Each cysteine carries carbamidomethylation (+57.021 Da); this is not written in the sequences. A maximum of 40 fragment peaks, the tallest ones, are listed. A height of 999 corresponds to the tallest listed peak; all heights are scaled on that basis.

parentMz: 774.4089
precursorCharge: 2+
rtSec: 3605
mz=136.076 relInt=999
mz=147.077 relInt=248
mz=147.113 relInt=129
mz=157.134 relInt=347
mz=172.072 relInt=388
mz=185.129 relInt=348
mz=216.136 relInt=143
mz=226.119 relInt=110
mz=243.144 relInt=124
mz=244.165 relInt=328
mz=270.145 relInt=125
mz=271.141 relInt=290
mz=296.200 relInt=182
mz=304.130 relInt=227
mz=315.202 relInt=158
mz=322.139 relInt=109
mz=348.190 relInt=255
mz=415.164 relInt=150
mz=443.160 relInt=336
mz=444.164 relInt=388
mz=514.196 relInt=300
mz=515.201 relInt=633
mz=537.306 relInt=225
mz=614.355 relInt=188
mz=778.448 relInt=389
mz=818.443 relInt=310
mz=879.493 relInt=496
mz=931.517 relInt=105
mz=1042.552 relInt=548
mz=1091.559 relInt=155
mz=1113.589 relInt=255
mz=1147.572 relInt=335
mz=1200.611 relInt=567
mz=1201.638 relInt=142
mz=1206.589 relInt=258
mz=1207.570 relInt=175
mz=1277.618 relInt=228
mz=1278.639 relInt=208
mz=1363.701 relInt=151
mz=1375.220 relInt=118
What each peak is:
ion	m/z
y(1) +K	147.113
y(4) +YQV	537.306
y(7) +GAL	778.448
y(8) +T	879.493
y(9) +Y	1042.552
y(10) +A	1113.589
y(11) +S	1200.611
y(12) +Y	1363.701
b(2) +AL	185.129
b(3) +Y	348.190
a(2)	157.134
int YSA-18	304.130
int YSA	322.139
Y immonium	136.076
Sequence: ALYSAYTGALYQVK
Estimated probability: 0.99
Modified residues: none | Chemical formula: C73H110N16O21 | Protein match: Alpha-L-arabinofuranosidase B (abfB, Q2UIM2) | Measured neutral mass: 1546.803 Da

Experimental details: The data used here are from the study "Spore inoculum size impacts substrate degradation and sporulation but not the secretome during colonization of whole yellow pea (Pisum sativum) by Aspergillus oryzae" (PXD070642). Species in the dataset: Lathyrus oleraceus and Aspergillus oryzae RIB40. Recorded for this sample: material: aqueous extract of colonized pea; time: 7 days; medium: whole yellow pea (solid-state fermentation). The digest was prepared with trypsin. Acquired on Orbitrap Exploris 480.